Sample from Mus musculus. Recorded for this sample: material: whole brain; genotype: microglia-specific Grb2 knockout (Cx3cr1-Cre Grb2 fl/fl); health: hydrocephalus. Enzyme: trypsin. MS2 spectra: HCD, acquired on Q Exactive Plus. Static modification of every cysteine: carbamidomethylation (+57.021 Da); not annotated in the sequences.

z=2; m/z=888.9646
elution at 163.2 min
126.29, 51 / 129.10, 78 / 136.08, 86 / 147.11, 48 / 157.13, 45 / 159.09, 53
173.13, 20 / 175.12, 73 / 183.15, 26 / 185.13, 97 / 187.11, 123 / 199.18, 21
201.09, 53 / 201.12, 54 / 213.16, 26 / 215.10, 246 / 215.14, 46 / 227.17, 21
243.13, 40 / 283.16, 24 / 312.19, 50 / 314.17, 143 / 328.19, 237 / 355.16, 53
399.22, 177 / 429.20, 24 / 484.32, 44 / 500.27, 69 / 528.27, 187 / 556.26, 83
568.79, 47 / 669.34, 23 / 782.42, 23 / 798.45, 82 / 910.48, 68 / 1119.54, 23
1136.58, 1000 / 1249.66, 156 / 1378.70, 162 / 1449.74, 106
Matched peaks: 1136.58 -> y9, 215.10 -> b2, 328.19 -> b3, 528.27 -> b5, 399.22 -> b4, 1378.70 -> y11, 1249.66 -> y10, 314.17 -> internal LAE, 187.11 -> a2, 1449.74 -> y12, 185.13 -> internal LA, 136.08 -> immonium Y, 556.26 -> y4, 175.12 -> y1, 500.27 -> a5, 910.48 -> y7, 201.12 -> internal LS, 201.09 -> internal AE, 355.16 -> internal PEQ, 568.79 -> y9^2, 215.14 -> internal EI-CO, 157.13 -> internal LA-CO, 243.13 -> internal EI, 213.16 -> internal VL, 782.42 -> y6, 1119.54 -> y9-NH3, 669.34 -> y5, 199.18 -> internal LL-CO, 227.17 -> internal LL, 173.13 -> internal LS-CO
Shortlist:
#1 DVLAEIPEQLLSYMR - 99%
PTMs: none | Matched intensity: 88% | Bonds covered: 10 of 14 | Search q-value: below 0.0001 | Protein match: Copine-9 (Cpne9, Q1RLL3) | Organism: Mus musculus | Precursor neutral mass: 1775.915 Da | Order not fixed by the main ion series: D1-V2, P7-E8, S12-M14